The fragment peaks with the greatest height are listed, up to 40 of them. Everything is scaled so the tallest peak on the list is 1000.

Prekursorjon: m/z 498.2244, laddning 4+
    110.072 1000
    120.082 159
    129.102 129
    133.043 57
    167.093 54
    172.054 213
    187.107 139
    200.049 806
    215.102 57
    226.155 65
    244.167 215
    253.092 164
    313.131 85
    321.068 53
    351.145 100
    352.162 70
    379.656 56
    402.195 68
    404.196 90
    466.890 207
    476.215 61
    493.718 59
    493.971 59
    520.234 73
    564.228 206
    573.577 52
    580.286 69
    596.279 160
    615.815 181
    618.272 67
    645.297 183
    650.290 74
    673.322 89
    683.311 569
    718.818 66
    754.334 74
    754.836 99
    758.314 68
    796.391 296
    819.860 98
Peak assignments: 110.072: immonium H, 120.082: immonium F, 129.102: y(1)-H2O, 133.043: immonium C(cam), 187.107: int(DV-CO), 215.102: int(DV), 226.155: y(2)-H2O, 244.167: y(2), 253.092: b(2), 321.068: int(C(cam)C(cam)), 351.145: y(5)^2, 352.162: b(3), 379.656: y(6)^2, 404.196: y(3), 476.215: b(12)^3, 493.718: precursor-H2O^4, 493.971: precursor-NH3^4, 564.228: y(4), 618.272: y(15)^3, 645.297: b(11)^2, 650.290: y(10)^2, 718.818: y(11)^2, 754.334: y(12)^2, 754.836: y(12)^2 iso1, 758.314: y(6), 819.860: y(13)^2
Best hit: HDVMAHVH(cam)TFGHC(cam)C(cam)PK
Conf.: uncertain, 60%
Other candidates: HDVMAH(cam)VHTFGHC(cam)C(cam)PK (outside chance, 10%)
Positional isomers that this scan does not fully resolve.
Precursor neutral mass: 1988.868 Da

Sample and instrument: The sample derives from Homo sapiens. Digestion was done with trypsin. Instrument: Q Exactive; fragmentation: HCD.